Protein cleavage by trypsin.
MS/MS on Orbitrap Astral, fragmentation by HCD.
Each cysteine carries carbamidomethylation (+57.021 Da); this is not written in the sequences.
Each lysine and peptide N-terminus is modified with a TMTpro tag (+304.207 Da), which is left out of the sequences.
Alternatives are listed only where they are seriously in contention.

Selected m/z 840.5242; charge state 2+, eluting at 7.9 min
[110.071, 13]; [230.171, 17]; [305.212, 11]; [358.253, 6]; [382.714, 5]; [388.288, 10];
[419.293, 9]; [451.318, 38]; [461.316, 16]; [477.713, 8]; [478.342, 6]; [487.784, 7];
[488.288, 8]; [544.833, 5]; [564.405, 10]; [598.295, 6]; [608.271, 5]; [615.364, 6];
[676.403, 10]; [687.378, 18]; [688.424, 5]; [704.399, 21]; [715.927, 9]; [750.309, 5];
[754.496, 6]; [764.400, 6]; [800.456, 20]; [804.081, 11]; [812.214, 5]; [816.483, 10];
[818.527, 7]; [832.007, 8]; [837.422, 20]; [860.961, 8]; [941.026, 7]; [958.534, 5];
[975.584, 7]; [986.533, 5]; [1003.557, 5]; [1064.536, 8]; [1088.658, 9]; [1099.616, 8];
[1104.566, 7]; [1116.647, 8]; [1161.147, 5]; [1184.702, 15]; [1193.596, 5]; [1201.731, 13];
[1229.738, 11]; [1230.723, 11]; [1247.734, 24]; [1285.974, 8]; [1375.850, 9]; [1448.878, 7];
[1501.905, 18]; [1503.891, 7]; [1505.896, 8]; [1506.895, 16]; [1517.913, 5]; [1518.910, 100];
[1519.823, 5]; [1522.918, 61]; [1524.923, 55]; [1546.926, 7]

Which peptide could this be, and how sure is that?
RNEIWLLK
Posterior probability: 95%
Lower-ranked matches: none close

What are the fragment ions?
451.318 is y(1); 564.405 is y(2); 461.316 is b(1); 704.399 is b(3); 1003.557 is b(5); 1116.647 is b(6); 1229.738 is b(7); 615.364 is b(7)^2; 1088.658 is y(6)-NH3; 544.833 is y(6)-NH3^2; 1201.731 is y(7)-H2O; 687.378 is b(3)-NH3; 800.456 is b(4)-NH3; 986.533 is b(5)-NH3; 1099.616 is b(6)-NH3; 676.403 is a(3); 832.007 is precursor-NH3^2; 305.212 is intact tag

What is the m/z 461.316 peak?
You are looking at b(1) at m/z 461.316, which corresponds to the first residue (R), charge 1+.